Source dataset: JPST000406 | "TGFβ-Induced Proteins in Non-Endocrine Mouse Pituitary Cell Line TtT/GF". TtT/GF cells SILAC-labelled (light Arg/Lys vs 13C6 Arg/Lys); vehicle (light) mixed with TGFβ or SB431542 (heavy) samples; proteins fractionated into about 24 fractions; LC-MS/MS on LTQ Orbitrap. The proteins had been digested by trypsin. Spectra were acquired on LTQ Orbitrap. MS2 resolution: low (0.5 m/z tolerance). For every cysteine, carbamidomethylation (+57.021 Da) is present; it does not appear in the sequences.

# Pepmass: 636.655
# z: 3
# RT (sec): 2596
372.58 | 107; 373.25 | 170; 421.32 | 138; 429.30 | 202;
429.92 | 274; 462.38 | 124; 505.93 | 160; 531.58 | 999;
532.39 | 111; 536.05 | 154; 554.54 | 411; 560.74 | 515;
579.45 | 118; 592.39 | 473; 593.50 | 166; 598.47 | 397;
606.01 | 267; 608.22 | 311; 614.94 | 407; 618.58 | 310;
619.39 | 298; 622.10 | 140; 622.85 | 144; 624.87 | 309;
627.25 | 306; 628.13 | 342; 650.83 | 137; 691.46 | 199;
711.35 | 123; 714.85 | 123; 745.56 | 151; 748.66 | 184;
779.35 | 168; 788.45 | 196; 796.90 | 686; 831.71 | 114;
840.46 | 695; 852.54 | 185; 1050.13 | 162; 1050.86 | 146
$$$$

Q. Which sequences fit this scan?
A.
1) DLSPNHWAEIHQEVAR[+6.0201] (0.99)

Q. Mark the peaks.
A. {"y5": 608.22, "y6": 745.56, "y6²⁺": 373.25, "y7²⁺": 429.92, "y10²⁺": 622.85, "y11²⁺": 691.46, "y12²⁺": 748.66, "y13²⁺": 796.90, "y13³⁺": 531.58, "y14²⁺": 840.46, "y14³⁺": 560.74, "y15³⁺": 598.47, "b11²⁺": 650.83, "b12²⁺": 714.85, "b13²⁺": 779.35}